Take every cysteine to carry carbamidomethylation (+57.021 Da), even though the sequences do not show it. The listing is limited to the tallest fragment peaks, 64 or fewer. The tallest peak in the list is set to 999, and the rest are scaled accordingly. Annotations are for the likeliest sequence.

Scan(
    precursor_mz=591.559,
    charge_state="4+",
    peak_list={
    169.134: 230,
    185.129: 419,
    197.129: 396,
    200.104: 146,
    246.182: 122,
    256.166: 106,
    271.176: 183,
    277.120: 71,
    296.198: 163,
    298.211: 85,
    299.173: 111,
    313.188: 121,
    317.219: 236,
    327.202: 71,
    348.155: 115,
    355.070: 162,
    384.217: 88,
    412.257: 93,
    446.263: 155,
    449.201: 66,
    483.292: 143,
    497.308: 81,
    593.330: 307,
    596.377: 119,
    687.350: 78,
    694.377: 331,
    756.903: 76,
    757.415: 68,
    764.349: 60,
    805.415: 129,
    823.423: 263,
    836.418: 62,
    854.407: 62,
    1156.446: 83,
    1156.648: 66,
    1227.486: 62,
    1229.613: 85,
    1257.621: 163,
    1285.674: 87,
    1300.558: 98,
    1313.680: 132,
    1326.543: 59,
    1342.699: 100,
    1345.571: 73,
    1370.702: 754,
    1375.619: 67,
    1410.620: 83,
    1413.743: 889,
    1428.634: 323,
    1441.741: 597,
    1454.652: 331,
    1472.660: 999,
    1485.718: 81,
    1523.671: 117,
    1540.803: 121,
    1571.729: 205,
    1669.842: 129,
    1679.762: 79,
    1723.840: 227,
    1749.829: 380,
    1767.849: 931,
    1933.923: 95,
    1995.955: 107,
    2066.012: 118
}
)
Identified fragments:
y14	1472.660
y17	1767.849
a16	1413.743
b15	1370.702
b16	1441.741
b2	185.129
internal VP	197.129
y17-H2O	1749.829
y14-H2O	1454.652
y6	694.377
y5	593.330
y7	823.423
y3	317.219
internal VP-CO	169.134
y15	1571.729
internal VPV	296.198
y4	446.263
internal AAG	200.104
b14	1313.680
y7-H2O	805.415
b18	1669.842
y2	246.182
internal IAAG	313.188
b17	1540.803
b7	596.377
y21	2066.012
internal FEA	348.155
internal AAGV	299.173
internal AIA	256.166
a15	1342.699
b3	298.211
b6	497.308
internal AIAA	327.202
internal FE	277.120
y13	1375.619
internal TFEA	449.201
Candidate sequences:
* LAIAAGVPVVPGTEGAVETFEAVK with a calcium ion in place of two protons (+37.947 Da); the site is not settled	fairly high
Protein's organism: Sordaria macrospora

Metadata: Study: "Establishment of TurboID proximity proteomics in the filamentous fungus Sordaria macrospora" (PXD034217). Organism: Sordaria macrospora. Protease for the digest: trypsin. The measurements were made on Q Exactive HF. Fragments with a clear isotope pattern were recalculated as singly charged ions.